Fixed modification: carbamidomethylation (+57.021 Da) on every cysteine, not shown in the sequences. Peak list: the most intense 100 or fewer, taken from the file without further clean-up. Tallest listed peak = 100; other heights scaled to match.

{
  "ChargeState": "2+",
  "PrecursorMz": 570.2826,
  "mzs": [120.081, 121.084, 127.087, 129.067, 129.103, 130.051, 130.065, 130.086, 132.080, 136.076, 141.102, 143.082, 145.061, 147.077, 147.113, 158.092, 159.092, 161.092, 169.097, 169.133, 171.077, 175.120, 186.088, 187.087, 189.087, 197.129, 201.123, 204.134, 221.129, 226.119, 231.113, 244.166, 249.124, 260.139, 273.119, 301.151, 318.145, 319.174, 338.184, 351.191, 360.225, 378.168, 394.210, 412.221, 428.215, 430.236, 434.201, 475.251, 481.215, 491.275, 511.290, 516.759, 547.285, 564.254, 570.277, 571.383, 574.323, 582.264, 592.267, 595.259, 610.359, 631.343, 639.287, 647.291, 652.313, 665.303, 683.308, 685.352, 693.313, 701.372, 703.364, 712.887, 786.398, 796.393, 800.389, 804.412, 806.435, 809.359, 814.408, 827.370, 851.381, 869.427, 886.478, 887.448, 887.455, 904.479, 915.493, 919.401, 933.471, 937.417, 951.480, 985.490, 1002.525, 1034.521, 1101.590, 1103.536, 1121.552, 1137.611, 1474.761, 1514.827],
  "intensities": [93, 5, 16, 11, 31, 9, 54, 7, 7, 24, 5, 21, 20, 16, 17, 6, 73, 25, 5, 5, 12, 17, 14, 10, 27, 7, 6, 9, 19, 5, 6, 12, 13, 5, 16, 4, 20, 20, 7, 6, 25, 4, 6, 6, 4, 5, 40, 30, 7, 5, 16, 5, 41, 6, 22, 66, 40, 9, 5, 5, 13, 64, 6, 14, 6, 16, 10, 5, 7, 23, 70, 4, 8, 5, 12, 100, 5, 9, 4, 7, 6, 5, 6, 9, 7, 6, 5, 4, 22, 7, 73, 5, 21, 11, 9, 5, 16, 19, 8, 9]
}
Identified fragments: 147.113 -> y1 | 360.225 -> y4 | 475.251 -> y5 | 574.323 -> y6 | 703.364 -> y7 | 804.412 -> y8 | 951.480 -> y9 | 189.087 -> b2 | 129.103 -> y1-18 | 130.086 -> y1-17 | 685.352 -> y7-18 | 786.398 -> y8-18 | 933.471 -> y9-18 | 1034.521 -> y10-18 | 171.077 -> b2-18 | 318.145 -> b3-18 | 161.092 -> a2 | 378.168 -> internal FTE | 120.081 -> immonium F | 121.084 -> immonium F M+1
Match: STFTEVDGGVK (0.99)
Modified residues: none | Formula: C49H78N12O19 | Error: +0.0 ppm | Observed mass: 1138.551 Da | Residues the ladder does not order: S1-T2, G8-V10

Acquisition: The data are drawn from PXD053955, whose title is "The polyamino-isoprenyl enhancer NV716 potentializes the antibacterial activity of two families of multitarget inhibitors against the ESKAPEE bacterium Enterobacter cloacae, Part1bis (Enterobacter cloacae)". The sample was obtained from Enterobacter cloacae. The protease here was trypsin. Mass spectrometer: Q Exactive Plus. Peaks come from MaxQuant's processed lists, in which most multiply charged fragments are given as 1+.